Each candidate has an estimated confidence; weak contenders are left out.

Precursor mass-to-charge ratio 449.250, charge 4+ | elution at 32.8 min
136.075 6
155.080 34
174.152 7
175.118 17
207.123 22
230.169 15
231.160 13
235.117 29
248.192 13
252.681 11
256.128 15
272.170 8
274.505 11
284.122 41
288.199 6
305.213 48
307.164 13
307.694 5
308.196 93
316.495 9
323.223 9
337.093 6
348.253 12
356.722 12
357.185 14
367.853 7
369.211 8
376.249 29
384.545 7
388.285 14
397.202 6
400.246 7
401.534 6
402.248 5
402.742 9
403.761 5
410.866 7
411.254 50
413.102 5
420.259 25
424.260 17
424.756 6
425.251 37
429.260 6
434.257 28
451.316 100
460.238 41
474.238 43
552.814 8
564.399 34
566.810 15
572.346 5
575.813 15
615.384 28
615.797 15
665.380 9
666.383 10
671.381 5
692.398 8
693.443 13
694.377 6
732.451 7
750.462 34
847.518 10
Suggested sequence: (+304.21)-RAT(+79.97)PHPGELK(+304.21)
Reliability: near certain, 99%
Next best: n/a
Modified residues: a TMTpro tag on the N-terminus, phosphorylation on T3 and a TMTpro tag on K10
Molecular formula: C64[13C]14H131N18[15N]4O23P
Theoretical neutral mass: 1792.9846 Da
Intensity explained: 60%
Bond coverage: 7 of 9
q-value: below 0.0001
Observed mass: 1792.971 Da
Stretches of unproven order: A2-T3, P4-H5
Explained peaks:
y1	451.316
y2	564.399
y3	693.443
y4	750.462
y5	847.518
y5^2	424.260
b1^2	231.160
b3^2	357.185
b5^2	474.238
b5^3	316.495
b7^3	367.853
b8^2	615.797
b8^3	410.866
y4-H2O	732.451
b3-H3PO4	615.384
b3-H3PO4^2	308.196
b4-H3PO4^2	356.722
b5-H3PO4^2	425.251
b8-H3PO4^2	566.810
prec-H3PO4^4	424.756
int(PG)	155.080
int(PH-CO)	207.123
int(PH)	235.117
int(PGE)	284.122
int(PGEL)	397.202
tag ion	305.213

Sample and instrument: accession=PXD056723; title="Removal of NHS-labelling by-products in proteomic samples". Organisms in this study: Homo sapiens and Bos taurus. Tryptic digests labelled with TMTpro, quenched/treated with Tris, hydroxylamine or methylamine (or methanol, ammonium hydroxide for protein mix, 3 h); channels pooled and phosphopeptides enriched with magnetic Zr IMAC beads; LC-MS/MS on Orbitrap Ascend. Experimental condition: strain: Expi293; material: cell line tryptic peptides; treatment: pooled quench conditions; extract: phosphopeptide enriched (Zr IMAC); pooled channels: Tris, hydroxylamine, methylamine quench. Peptides were produced with trypsin as the protease. The peptide ions were fragmented by HCD; the mass spectrometer was Orbitrap Ascend.